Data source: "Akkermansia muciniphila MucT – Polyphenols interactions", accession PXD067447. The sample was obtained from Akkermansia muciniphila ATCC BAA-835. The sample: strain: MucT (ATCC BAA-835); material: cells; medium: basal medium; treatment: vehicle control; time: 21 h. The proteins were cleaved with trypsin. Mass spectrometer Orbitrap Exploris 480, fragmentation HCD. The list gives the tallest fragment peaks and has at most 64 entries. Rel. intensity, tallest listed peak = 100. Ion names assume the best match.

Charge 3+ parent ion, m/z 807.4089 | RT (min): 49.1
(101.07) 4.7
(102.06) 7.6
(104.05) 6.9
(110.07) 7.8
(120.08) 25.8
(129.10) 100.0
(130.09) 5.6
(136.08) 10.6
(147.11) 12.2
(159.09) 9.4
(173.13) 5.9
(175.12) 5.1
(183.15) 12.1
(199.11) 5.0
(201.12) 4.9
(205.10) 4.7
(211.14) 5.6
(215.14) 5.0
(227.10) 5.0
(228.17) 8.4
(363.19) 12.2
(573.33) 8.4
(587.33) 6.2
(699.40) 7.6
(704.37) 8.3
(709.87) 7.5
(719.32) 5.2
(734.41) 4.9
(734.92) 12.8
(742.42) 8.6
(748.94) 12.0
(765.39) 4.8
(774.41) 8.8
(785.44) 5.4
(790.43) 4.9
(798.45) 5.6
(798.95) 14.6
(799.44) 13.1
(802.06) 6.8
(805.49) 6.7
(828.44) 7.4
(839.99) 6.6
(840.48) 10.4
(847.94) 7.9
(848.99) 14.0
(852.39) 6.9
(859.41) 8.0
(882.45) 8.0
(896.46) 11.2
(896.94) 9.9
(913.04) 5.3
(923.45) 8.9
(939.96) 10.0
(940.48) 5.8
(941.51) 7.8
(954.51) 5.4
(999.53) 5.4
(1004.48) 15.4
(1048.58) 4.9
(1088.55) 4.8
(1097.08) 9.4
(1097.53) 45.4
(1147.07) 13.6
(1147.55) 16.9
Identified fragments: 147.11 y1, 363.19 y3, 573.33 y5, 704.37 y6, 228.17 b2, 129.10 y1-H2O, 130.09 y1-NH3, 211.14 b2-NH3, 102.06 imm E, 104.05 imm M, 159.09 imm W
Best candidate: KVWEDMLAVMERLDMPISEK (prob. 90%)
Monoisotopic mass: 2419.1950 Da
Precursor error: +4.1 ppm
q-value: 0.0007
Measured neutral mass: 2419.205 Da